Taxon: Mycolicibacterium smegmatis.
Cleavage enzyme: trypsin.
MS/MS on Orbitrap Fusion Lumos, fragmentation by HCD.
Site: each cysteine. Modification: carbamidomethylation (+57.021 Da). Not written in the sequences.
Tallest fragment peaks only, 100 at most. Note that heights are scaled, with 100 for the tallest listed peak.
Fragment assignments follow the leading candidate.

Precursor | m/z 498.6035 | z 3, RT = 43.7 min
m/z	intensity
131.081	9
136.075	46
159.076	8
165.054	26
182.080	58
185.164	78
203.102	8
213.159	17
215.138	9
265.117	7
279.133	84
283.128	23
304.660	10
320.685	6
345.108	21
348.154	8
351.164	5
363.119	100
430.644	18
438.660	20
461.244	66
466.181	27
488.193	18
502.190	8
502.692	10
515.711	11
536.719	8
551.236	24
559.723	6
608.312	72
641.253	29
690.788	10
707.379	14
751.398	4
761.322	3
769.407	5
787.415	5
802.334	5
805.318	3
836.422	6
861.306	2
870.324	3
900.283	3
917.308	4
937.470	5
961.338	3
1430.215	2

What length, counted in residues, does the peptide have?
The peptide is 13 residues long.

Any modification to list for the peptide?
Modifications to report: none.

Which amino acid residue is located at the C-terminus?
Arginine (R).

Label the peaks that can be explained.
461.244: y4, 608.312: y5, 304.660: y5 2+, 707.379: y6, 836.422: y7, 937.470: y8, 215.138: b2, 787.415: b7, 769.407: b7-H2O

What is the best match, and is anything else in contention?
- ITTQITEVFGQTR | 99%

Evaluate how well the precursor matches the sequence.
The theoretical m/z is 498.6035, which gives an error of +0.1 ppm.

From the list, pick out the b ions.
b2 and b7.